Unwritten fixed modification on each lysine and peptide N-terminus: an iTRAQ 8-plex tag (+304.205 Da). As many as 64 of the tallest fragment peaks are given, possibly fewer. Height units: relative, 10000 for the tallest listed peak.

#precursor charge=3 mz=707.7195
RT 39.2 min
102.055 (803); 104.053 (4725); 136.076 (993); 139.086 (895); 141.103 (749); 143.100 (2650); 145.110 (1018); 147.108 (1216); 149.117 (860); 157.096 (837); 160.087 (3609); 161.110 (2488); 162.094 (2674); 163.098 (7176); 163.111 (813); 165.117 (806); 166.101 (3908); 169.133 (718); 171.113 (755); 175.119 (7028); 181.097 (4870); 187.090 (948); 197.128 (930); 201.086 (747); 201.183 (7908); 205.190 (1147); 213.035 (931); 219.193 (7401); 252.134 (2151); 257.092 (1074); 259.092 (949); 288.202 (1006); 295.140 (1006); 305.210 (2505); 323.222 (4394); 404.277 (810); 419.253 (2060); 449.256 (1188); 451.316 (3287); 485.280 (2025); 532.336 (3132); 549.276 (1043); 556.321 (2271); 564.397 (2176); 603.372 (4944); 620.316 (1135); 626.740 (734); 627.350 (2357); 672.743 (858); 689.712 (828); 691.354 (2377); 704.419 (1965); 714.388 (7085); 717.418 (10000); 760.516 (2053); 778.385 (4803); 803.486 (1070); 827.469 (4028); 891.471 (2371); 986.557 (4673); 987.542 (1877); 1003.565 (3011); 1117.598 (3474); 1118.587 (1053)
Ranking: {"NIANPTAMLLSAANM(ox)LR": "99%"}
Elemental formula: C83[13C]7H157N26[15N]O27S2 | Calculated mass: 2120.1389 Da | Intensity explained: 47% | Cleavages seen: 13 of 16 | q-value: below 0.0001 | Protein: Isocitrate dehydrogenase [NAD] subunit, mitochondrial (A0A3Q1FXI4) | Organism: Acanthochromis polyacanthus | Measured neutral mass: 2120.137 Da
Explained peaks: 104.053 [imm(M)], 175.119 [y1], 288.202 [y2], 305.210 [cleaved tag], 419.253 [b1], 485.280 [y4-CH4SO], 532.336 [b2], 549.276 [y4], 556.321 [y5-CH4SO], 603.372 [b3], 620.316 [y5], 627.350 [y6-CH4SO], 691.354 [y6], 714.388 [y7-CH4SO], 717.418 [b4], 778.385 [y7], 827.469 [y8-CH4SO], 891.471 [y8], 986.557 [b7], 987.542 [y9-NH3], 1117.598 [b8], 1118.587 [y10-NH3]

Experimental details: Biological source: Acanthochromis polyacanthus. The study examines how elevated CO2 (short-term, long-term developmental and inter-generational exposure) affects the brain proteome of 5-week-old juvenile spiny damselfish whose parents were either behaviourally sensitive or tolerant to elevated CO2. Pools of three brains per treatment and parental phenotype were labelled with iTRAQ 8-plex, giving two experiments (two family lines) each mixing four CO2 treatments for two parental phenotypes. Sample details: material: whole brain; time: juvenile, 5 weeks old; extract: protein, tryptic peptides, SCX fractionated; mixed channels: control and elevated CO2 (short-term, long-term, inter-generational) for sensitive and tolerant parental phenotypes. Protease for the digest: trypsin. Instrument for these spectra: Q Exactive HF.